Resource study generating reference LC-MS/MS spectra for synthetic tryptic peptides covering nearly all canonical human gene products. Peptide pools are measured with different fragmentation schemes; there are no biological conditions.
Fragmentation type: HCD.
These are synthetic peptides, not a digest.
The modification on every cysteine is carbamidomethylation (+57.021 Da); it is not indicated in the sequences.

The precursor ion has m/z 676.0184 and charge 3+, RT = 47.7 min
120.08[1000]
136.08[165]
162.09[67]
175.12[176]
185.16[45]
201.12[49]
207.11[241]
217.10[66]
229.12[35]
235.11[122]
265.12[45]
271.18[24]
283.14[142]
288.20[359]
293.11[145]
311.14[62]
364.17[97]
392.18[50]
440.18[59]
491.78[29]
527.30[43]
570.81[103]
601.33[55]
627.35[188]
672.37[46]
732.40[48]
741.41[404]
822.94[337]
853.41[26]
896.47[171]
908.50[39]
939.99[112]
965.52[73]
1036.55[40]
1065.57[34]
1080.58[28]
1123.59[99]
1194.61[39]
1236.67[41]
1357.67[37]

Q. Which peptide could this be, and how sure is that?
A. {"FSFYEVISAGPRAPSELR": 0.99}

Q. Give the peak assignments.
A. 175.12 y1+ | 288.20 y2+ | 601.33 y5+ | 672.37 y6+ | 491.78 y9++ | 527.30 y10++ | 570.81 y11++ | 627.35 y12++ | 741.41 y14++ | 822.94 y15++ | 896.47 y16++ | 939.99 y17++ | 235.11 b2+ | 271.18 y2-NH3+ | 908.50 y8-NH3+ | 965.52 y9-NH3+ | 1036.55 y10-NH3+ | 1123.59 y11-NH3+ | 1236.67 y12-NH3+ | 732.40 y14-H2O++ | 217.10 b2-H2O+ | 364.17 b3-H2O+ | 207.11 a2+ | 201.12 IS internal | 229.12 EV internal | 265.12 YE-CO internal | 283.14 FY-CO internal | 293.11 YE internal | 311.14 FY internal | 392.18 YEV internal | 440.18 FYE internal | 120.08 imm(F) | 136.08 imm(Y)

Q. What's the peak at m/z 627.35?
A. m/z 627.35 represents y12++, namely the last 12 residues (ISAGPRAPSELR), charge 2+.

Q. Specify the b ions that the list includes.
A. b2.

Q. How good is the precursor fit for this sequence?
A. The calculated value is m/z 676.0179, and the resulting error is +0.7 ppm.

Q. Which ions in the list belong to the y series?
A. y1, y2, y5, y6, y9, y10, y11, y12, y14, y15, y16 and y17.